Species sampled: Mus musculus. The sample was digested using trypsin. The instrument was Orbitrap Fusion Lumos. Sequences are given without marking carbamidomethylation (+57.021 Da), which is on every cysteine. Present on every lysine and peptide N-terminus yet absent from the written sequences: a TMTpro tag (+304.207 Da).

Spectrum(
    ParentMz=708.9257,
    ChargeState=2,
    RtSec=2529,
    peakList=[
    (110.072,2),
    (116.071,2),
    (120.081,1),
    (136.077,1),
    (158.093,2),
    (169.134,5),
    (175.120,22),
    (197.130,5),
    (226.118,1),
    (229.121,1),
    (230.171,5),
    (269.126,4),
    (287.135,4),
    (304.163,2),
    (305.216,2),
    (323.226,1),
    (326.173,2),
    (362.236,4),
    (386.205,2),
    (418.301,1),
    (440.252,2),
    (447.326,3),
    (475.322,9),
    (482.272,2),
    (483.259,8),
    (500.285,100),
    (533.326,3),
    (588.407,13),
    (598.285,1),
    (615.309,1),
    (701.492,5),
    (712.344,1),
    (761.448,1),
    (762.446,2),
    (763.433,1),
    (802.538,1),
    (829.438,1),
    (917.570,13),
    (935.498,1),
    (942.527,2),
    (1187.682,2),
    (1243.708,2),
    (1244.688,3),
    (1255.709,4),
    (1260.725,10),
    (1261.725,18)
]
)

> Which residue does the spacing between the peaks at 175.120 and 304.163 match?
Subtraction gives 129.043, which matches the residue mass of glutamate (E) (129.043).

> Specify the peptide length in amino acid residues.
Residue count: 10.

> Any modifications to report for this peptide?
Nope.

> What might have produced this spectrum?
GLLLTDPVER (very strong)

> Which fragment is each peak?
y1 = 175.120, y2 = 304.163, y4 = 500.285, y5 = 615.309, y7 = 829.438, y8 = 942.527, b1 = 362.236, b2 = 475.322, b3 = 588.407, b4 = 701.492, b5 = 802.538, b6 = 917.570, y1-NH3 = 158.093, y2-NH3 = 287.135, y3-NH3 = 386.205, y4-H2O = 482.272, y4-NH3 = 483.259, y5-NH3 = 598.285, a2 = 447.326, int(PV-CO) = 169.134, int(PV) = 197.130, int(VE) = 229.121, int(PVE) = 326.173, cleaved tag = 305.216

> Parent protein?
Golgin subfamily A member 7B (GOLGA7B, Q9D428), residues 118 to 127.

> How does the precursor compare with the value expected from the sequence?
The deviation from the calculated m/z of 708.9227 is +4.2 ppm.

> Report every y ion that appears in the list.
y1, y2, y4, y5, y7 and y8.

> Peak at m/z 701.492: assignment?
The signal at m/z 701.492 is annotated b4: the first 4 residues (GLLL), charge 1+.